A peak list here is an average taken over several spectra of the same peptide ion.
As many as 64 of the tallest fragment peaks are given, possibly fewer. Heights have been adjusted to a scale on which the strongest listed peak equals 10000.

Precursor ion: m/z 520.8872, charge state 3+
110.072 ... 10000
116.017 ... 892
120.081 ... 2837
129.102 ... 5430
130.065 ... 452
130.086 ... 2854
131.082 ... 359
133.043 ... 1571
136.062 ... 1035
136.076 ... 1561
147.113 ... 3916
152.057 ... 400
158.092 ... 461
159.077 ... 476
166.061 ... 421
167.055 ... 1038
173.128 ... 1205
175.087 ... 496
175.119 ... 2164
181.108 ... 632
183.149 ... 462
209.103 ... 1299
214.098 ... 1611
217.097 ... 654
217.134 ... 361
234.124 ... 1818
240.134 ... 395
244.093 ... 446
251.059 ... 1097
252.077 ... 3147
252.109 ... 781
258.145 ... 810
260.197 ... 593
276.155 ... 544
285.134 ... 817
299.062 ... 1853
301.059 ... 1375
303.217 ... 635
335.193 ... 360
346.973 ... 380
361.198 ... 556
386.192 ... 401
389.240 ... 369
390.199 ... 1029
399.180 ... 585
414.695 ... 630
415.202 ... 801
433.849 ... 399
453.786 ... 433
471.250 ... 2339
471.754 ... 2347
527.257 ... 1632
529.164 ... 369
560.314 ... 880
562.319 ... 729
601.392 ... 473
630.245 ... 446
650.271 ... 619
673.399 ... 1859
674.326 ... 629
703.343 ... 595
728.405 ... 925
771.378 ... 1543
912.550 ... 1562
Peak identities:
147.113 → y_1 +K
276.155 → y_2 +E
390.199 → y_3 +N
527.257 → y_4 +H
674.326 → y_5 +F
771.378 → y_6 +P
386.192 → y_6²⁺
650.271 → y_10²⁺
433.849 → y_10³⁺
399.180 → b_3 +NFH
630.245 → b_5 +AC[Carbamidomethyl]
129.102 → y_1-H2O
130.086 → y_1-NH3
258.145 → y_2-H2O
234.124 → a_2
529.164 → int HAC[Carbamidomethyl]C[Carbamidomethyl]
110.072 → Imm-H
120.081 → Imm-F
133.043 → Imm-C(cam)
Potential peptides: {"NFHAC[Carbamidomethyl]C[Carbamidomethyl]PFHNEK": "99%"}
PTMs: carbamidomethylation on C5 and carbamidomethylation on C6
Elemental formula: C67H93N21O19S2
Matched intensity: 47%
Cleavages seen: 9 of 11
Source protein: DNA primase (dnaG, P0ABS5)
Protein positions: 35-46
Protein's organism: Escherichia coli
Stretches of unproven order: N1-F2, A4-C5

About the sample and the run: Derived from Escherichia coli. Precursors were fragmented using HCD.